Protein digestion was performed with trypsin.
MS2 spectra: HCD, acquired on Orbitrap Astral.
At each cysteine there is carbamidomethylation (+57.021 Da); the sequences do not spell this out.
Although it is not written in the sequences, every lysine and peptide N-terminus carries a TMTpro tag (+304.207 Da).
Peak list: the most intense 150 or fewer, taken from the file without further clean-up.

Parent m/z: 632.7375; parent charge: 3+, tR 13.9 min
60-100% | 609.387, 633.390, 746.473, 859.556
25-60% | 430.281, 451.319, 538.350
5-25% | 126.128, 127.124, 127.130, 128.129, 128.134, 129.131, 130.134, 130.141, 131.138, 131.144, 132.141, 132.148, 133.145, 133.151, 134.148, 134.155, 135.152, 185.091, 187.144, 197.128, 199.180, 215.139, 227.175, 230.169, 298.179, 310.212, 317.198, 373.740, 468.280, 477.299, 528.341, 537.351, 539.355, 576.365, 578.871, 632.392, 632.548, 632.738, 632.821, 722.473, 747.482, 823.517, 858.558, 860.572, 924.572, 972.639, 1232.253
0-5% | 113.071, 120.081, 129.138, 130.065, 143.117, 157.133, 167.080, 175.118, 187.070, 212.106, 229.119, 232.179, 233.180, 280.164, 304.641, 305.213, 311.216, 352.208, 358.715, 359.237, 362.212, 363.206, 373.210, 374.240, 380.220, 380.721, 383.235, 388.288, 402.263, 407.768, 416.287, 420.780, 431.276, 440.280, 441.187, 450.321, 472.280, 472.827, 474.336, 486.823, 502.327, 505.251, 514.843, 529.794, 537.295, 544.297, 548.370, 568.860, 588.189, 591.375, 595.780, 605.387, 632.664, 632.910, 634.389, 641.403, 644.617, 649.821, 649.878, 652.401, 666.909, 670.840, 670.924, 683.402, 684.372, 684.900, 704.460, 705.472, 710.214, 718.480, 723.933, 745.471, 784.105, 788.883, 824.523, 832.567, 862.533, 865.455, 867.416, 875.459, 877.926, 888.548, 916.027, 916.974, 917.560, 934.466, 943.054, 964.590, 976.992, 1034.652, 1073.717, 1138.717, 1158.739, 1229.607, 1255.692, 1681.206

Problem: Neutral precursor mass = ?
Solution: Computed: 1895.191 Da. Method: (m/z − 1.00728) × 3.

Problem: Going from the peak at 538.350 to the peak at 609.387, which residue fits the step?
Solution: Gap of 71.037 observed, consistent with residue mass 71.037 for alanine (A).

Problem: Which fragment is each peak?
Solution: 451.319 y1 | 538.350 y2 | 609.387 y3 | 722.473 y4 | 823.517 y5 | 924.572 y6 | 477.299 b2 | 576.365 b3 | 746.473 b5 | 859.556 b6 | 972.639 b7 | 591.375 y3-H2O | 704.460 y4-H2O | 548.370 a3 | 718.480 a5 | 632.738 parent^3 | 187.144 int(IT-CO) | 197.128 int(IT-H2O) | 199.180 int(IL-CO) | 215.139 int(IT) | 227.175 int(IL) | 373.210 int(TIAS) | 305.213 tag ion | 126.128 reporter | 127.124 reporter | 127.130 reporter | 128.129 reporter | 128.134 reporter | 129.131 reporter | 129.138 reporter | 130.134 reporter | 130.141 reporter | 131.138 reporter | 131.144 reporter | 132.141 reporter | 132.148 reporter | 133.145 reporter | 133.151 reporter | 134.148 reporter | 134.155 reporter | 135.152 reporter | 539.355 y2 M+1 | 747.482 b5 M+1 | 824.523 y5 M+1

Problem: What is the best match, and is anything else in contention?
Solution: ATVGILITTIASK
Match confidence: high, 99%
Other contenders: n/a

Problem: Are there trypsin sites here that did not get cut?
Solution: None.

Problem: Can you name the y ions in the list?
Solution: y1, y2, y3, y4, y5 and y6.